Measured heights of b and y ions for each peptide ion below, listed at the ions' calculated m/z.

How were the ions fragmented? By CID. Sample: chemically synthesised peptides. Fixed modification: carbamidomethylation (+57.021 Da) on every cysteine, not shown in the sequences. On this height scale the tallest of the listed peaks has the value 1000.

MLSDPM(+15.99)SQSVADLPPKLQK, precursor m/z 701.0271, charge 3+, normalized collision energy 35
928.97; 1000 "y17²⁺"
827.95; 405 "y15²⁺"
885.46; 118 "y16²⁺"
245.13; 64 "b2"
613.40; 55 "y5"
447.19; 48 "b4"
710.46; 40 "y6"
823.54; 37 "y7"
938.57; 27 "y8"
662.39; 26 "y12²⁺"
598.36; 20 "y11²⁺"
412.27; 20 "y7²⁺"
691.28; 17 "b6"
332.16; 14 "b3"
1009.60; 14 "y9"
977.98; 14 "b18²⁺"
355.73; 12 "y6²⁺"
1278.53; 11 "b12"
913.95; 10 "b17²⁺"
906.37; 10 "b8"
778.31; 9 "b7"
516.35; 8 "y4"
388.26; 8 "y3"
779.42; 7 "y14²⁺"
993.40; 7 "b9"
505.31; 7 "y9²⁺"
544.24; 5 "b5"
1092.47; 5 "b10"
1163.51; 4 "b11"
705.90; 4 "y13²⁺"
1391.62; 3 "b13"
307.21; 3 "y5²⁺"
275.17; 2 "y2"
1195.70; 1 "y11"
1108.67; 1 "y10"
1585.72; 1 "b15"

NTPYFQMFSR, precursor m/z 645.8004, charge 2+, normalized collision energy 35
538.26; 1000 "y8²⁺"
1075.50; 425 "y8"
623.28; 176 "b5"
216.10; 60 "b2"
588.78; 43 "y9²⁺"
815.39; 43 "y6"
540.26; 42 "y4"
668.32; 31 "y5"
409.22; 28 "y3"
1029.45; 13 "b8"
262.15; 11 "y2"
1116.48; 11 "b9"
882.38; 10 "b7"
751.34; 10 "b6"
978.45; 9 "y7"
476.21; 8 "b4"
408.20; 5 "y6²⁺"
489.73; 5 "y7²⁺"
313.15; 4 "b3"
1176.55; 2 "y9"

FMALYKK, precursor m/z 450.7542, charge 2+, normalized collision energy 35
622.39; 1000 "y5"
279.12; 204 "b2"
551.36; 146 "y4"
753.43; 110 "y6"
438.27; 104 "y3"
350.15; 99 "b3"
626.30; 42 "b5"
754.40; 35 "b6"
377.22; 35 "y6²⁺"
147.11; 25 "y1"
275.21; 18 "y2"
463.24; 17 "b4"
311.70; 15 "y5²⁺"
377.70; 9 "b6²⁺"
276.18; 2 "y4²⁺"

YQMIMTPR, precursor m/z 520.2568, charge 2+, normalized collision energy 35
748.38; 1000 "y6"
292.13; 468 "b2"
504.26; 280 "y4"
617.34; 278 "y5"
423.17; 177 "b3"
373.22; 148 "y3"
536.25; 87 "b4"
667.29; 71 "b5"
272.17; 62 "y2"
768.34; 41 "b6"
438.73; 22 "y7²⁺"
175.12; 8 "y1"
876.44; 6 "y7"
865.39; 1 "b7"
309.18; 1 "y5²⁺"

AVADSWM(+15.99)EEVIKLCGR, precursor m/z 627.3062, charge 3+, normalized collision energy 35
855.40; 1000 "y14²⁺"
819.88; 254 "y13²⁺"
762.37; 149 "y12²⁺"
718.85; 81 "y11²⁺"
444.21; 18 "b5"
242.15; 15 "b3"
552.30; 14 "y9²⁺"
487.78; 13 "y8²⁺"
357.18; 13 "b4"
746.43; 12 "y6"
423.25; 11 "y7²⁺"
505.26; 10 "y4"
824.89; 7 "b14²⁺"
777.32; 6 "b7"
744.87; 5 "b13²⁺"
853.40; 5 "b15²⁺"
904.94; 5 "y15²⁺"
392.17; 5 "y3"
845.50; 4 "y7"
317.18; 4 "y5²⁺"
633.35; 4 "y5"
373.72; 4 "y6²⁺"
1035.41; 4 "b9"
906.37; 3 "b8"
688.33; 3 "b12²⁺"
253.13; 2 "y4²⁺"
974.55; 2 "y8"
232.14; 2 "y2"
1134.48; 2 "b10"
1247.56; 1 "b11"
1103.59; 1 "y9"
175.12; 1 "y1"

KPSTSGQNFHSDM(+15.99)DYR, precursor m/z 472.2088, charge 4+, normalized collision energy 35
600.74; 1000 "y9²⁺"
343.68; 231 "b7²⁺"
462.52; 210 "y11³⁺"
543.72; 170 "y8²⁺"
453.21; 166 "y3"
400.70; 147 "b8²⁺"
400.83; 147 "y9³⁺"
558.29; 121 "b6"
501.27; 114 "b5"
554.23; 111 "y14³⁺"
443.52; 110 "y10³⁺"
338.18; 100 "y2"
664.77; 96 "y10²⁺"
414.23; 90 "b4"
693.28; 77 "y11²⁺"
516.88; 62 "b14³⁺"
643.79; 60 "b12²⁺"
686.35; 45 "b7"
226.15; 43 "b2"
429.53; 40 "b12³⁺"
586.28; 39 "b11²⁺"
586.58; 39 "y15³⁺"
401.66; 35 "y6²⁺"
491.53; 29 "y12³⁺"
542.76; 26 "b10²⁺"
300.63; 25 "y4²⁺"
279.65; 21 "b6²⁺"
736.80; 20 "y12²⁺"
227.11; 16 "y3²⁺"
175.12; 15 "y1"
717.31; 15 "b13²⁺"
251.14; 14 "b5²⁺"
525.22; 14 "y13³⁺"
313.19; 13 "b3"
362.18; 12 "b10³⁺"
362.82; 12 "y8³⁺"
774.82; 11 "b14²⁺"
802.30; 11 "y6"
571.24; 8 "b15³⁺"
358.14; 8 "y5²⁺"
715.27; 5 "y5"
800.39; 5 "b8"
157.10; 4 "b3²⁺"
830.84; 3 "y14²⁺"
787.32; 2 "y13²⁺"
856.35; 2 "b15²⁺"
879.36; 2 "y15²⁺"
1086.43; 1 "y8"
470.18; 1 "y7²⁺"
939.36; 1 "y7"

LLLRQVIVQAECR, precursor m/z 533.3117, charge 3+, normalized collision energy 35
468.32; 1000 "b8²⁺"
663.29; 768 "y5"
418.79; 767 "b7²⁺"
567.87; 700 "b10²⁺"
464.19; 508 "y3"
762.36; 488 "y6"
836.57; 482 "b7"
686.38; 428 "y11²⁺"
381.68; 403 "y6²⁺"
335.15; 362 "y2"
723.49; 277 "b6"
362.25; 204 "b6²⁺"
935.64; 182 "b8"
332.15; 139 "y5²⁺"
875.44; 87 "y7"
632.39; 86 "b11²⁺"
438.22; 84 "y7²⁺"
227.18; 71 "b2"
712.41; 56 "b12²⁺"
624.42; 46 "b5"
629.84; 42 "y10²⁺"
175.12; 30 "y1"
496.36; 29 "b4"
268.12; 19 "y4²⁺"
1063.70; 14 "b9"
248.68; 8 "b4²⁺"
340.26; 7 "b3"
312.71; 7 "b5²⁺"
535.23; 4 "y4"
232.60; 3 "y3²⁺"
974.51; 3 "y8"
1134.74; 2 "b10"
1263.78; 1 "b11"

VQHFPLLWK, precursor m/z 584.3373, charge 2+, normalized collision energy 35
470.77; 1000 "y7²⁺"
940.54; 433 "y7"
803.48; 231 "y6"
656.41; 222 "y5"
365.19; 107 "b3"
512.26; 93 "b4"
835.48; 75 "b7"
228.13; 60 "b2"
1021.56; 54 "b8"
333.19; 50 "y2"
534.80; 35 "y8²⁺"
446.28; 22 "y3"
722.40; 14 "b6"
511.28; 12 "b8²⁺"
402.24; 11 "y6²⁺"
559.36; 10 "y4"
609.31; 5 "b5"
305.16; 1 "b5²⁺"
361.70; 1 "b6²⁺"
1068.60; 1 "y8"
418.24; 1 "b7²⁺"
256.63; 1 "b4²⁺"
280.18; 1 "y4²⁺"

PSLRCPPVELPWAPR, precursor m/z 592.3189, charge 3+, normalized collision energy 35
575.31; 1000 "b10²⁺"
626.34; 847 "y5"
518.77; 527 "b9²⁺"
313.67; 347 "y5²⁺"
454.24; 230 "b8²⁺"
454.28; 230 "b4"
868.47; 173 "y7"
529.29; 134 "y4"
1149.61; 123 "b10"
739.39; 115 "y12²⁺"
739.42; 115 "y6"
1036.52; 77 "b9"
370.22; 66 "y6²⁺"
404.71; 62 "b7²⁺"
343.21; 58 "y3"
623.83; 57 "b11²⁺"
581.32; 50 "y10²⁺"
752.39; 41 "b13²⁺"
356.18; 41 "b6²⁺"
907.48; 38 "b8"
839.45; 33 "y14²⁺"
614.31; 21 "b5"
272.17; 21 "y2"
716.87; 19 "b12²⁺"
800.92; 13 "b14²⁺"
661.34; 11 "y11²⁺"
307.66; 9 "b5²⁺"
967.54; 9 "y8"
185.09; 8 "b2"
175.12; 8 "y1"
1064.59; 8 "y9"
711.36; 7 "b6"
434.74; 6 "y7²⁺"
298.18; 6 "b3"
484.27; 4 "y8²⁺"
808.41; 4 "b7"
265.15; 3 "y4²⁺"
1161.64; 1 "y10"
1321.67; 1 "y11"
172.11; 1 "y3²⁺"